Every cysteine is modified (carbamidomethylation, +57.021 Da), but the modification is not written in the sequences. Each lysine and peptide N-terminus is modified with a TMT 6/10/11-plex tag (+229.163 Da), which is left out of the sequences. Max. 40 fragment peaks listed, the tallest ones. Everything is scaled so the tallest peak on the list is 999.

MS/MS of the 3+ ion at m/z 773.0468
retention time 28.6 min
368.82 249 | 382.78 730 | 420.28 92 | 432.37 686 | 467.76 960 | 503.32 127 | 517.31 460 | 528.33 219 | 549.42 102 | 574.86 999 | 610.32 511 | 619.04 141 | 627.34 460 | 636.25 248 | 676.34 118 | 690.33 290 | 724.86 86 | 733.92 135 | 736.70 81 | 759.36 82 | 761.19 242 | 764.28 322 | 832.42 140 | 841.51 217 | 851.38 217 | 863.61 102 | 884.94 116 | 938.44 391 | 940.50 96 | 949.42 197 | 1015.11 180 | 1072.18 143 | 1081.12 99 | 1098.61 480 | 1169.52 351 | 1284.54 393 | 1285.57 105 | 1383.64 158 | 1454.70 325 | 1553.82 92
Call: GLQVHVAVDACSSQSEMNR
Match confidence: 0.99
Not ruled out: nothing close
PTMs: only the fixed ones
Molecular formula: C91[13C]4H158N29[15N]O33S2
Calculated mass: 2316.1154 Da
Mass error: +1.4 ppm
Bonds covered: 15 of 18
Organism: Mus musculus
Precursor neutral mass: 2316.119 Da
Residues the ladder does not order: G1-Q3, H5-V6
What each peak is: 382.78 -> b5++ or y6++, 420.28 -> y3+, 432.37 -> b6++, 467.76 -> b7++, 517.31 -> b8++, 528.33 -> b3+, 549.42 -> y4+, 574.86 -> b9++, 610.32 -> b10++, 627.34 -> b4+, 636.25 -> y5+, 690.33 -> b11++, 724.86 -> b12-H2O++, 733.92 -> b12++, 764.28 -> y6+, 832.42 -> b14-H2O++, 841.51 -> b14++, 851.38 -> y7+, 863.61 -> b6+, 884.94 -> b15++, 938.44 -> y8+, 940.50 -> b16-H2O++, 949.42 -> b16++, 1015.11 -> b17++, 1072.18 -> b18++, 1098.61 -> y9+, 1169.52 -> y10+, 1284.54 -> y11+, 1285.57 -> y11+ isotope, 1383.64 -> y12+, 1454.70 -> y13+, 1553.82 -> b13+ or y14+

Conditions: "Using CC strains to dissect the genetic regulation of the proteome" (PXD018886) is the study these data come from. The sample was obtained from Mus musculus. The proteins were cleaved with trypsin. Recorded with CID fragmentation (instrument: Orbitrap Fusion Lumos). MS2 resolution: low (0.5 m/z tolerance).